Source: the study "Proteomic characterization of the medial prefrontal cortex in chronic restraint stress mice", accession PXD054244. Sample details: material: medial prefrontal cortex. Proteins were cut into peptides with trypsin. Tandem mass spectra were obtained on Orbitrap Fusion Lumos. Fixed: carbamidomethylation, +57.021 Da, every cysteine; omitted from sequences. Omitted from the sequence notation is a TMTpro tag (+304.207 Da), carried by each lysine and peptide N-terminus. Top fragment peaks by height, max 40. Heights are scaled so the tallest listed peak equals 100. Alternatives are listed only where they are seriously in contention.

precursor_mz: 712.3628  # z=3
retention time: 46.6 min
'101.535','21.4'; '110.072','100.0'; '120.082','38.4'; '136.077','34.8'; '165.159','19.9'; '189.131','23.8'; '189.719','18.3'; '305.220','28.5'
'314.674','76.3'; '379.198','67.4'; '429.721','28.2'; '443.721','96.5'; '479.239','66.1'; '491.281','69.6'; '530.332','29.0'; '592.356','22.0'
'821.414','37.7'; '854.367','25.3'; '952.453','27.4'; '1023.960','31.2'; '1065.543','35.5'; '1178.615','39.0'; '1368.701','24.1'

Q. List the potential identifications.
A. GEHEEAILMCMEIIR [99%]

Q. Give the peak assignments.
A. 110.072 imm. H, 443.721 b5^2, 314.674 b3^2, 491.281 b2, 379.198 b4^2, 479.239 b6^2, 1178.615 y9, 821.414 y6, 1065.543 y8, 530.332 y4, 305.220 whole tag, 952.453 y7

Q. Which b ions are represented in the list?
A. b2, b3, b4, b5 and b6.

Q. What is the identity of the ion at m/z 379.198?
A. It is b4^2 at m/z 379.198: the first 4 residues (GEHE), charge 2+.

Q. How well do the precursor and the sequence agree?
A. By calculation the m/z is 712.3588, which means an error of +5.6 ppm.